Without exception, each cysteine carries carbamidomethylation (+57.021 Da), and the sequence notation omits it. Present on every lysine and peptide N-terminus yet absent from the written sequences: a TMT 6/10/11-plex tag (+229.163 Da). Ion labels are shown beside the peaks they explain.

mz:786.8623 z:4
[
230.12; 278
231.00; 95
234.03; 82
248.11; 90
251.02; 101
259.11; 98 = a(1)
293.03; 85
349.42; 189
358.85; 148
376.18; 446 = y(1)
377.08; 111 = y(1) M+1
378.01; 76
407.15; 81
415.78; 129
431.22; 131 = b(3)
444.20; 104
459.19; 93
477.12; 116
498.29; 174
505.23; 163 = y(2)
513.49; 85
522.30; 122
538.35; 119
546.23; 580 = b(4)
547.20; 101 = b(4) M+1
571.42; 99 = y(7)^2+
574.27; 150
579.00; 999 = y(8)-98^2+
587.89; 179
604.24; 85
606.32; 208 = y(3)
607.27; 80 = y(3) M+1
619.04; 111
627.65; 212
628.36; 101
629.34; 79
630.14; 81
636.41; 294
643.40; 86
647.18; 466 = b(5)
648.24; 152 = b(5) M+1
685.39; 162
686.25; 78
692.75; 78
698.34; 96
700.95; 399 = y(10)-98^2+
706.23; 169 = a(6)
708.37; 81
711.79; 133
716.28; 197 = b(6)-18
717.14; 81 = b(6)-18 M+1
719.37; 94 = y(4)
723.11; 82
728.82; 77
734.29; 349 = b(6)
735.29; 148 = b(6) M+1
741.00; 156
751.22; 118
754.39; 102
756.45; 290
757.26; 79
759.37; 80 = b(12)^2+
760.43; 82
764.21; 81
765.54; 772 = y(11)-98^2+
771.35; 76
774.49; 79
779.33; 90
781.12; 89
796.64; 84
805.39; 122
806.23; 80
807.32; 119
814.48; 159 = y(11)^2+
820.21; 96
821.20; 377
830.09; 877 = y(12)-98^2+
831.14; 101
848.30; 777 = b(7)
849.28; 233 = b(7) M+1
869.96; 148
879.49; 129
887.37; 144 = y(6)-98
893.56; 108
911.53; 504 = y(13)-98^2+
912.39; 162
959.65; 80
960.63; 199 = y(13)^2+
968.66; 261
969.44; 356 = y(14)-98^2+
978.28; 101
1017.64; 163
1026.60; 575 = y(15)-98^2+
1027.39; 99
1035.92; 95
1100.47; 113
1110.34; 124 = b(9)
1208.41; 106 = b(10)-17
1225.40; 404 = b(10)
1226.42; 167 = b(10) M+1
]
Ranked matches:
  GSGDTSNFDDYEEEDIRVS(+79.97)ITEK (confidence 95%)
Precursor mass error: -0.8 ppm; Source protein: cAMP-dependent protein kinase catalytic subunit beta (PRKACB, P22694); Neutral mass: 3143.420 Da; Order not fixed by the main ion series: G1-G3, F8-D9, Y11-E12, E13-I16, R17-S19

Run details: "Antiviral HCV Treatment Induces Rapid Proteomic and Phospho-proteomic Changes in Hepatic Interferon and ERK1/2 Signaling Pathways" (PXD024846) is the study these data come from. The biological source of the sample is Homo sapiens. Sample details: material: liver biopsy; clinical group: chronic hepatitis C virus infection; treatment: before and after direct-acting antiviral therapy mixed in TMT plex. Run on Orbitrap Fusion. Low-resolution MS/MS; allow 0.5 m/z on fragment masses.